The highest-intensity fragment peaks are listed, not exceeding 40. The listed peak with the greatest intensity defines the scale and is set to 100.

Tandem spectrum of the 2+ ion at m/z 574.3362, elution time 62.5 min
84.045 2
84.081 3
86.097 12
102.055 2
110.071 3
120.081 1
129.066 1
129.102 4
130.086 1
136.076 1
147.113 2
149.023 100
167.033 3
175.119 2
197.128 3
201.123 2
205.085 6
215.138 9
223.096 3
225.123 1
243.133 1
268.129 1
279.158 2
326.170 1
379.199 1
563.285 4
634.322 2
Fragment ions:
y1 147.113
b2 215.138
y1-18 129.102
y1-17 130.086
b2-18 197.128
immonium E-18 84.045
immonium K-17 84.081
immonium L/I 86.097
immonium E 102.055
Interpretation: ITSGIVSTEIK (toss-up, 60%)
Neutral mass: 1146.658 Da

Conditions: The specimen is from Schistosoma mansoni. Sample conditions: material: male posterior third (back end); time: adult, 45 days after mouse infection; sex: male. Digested with trypsin.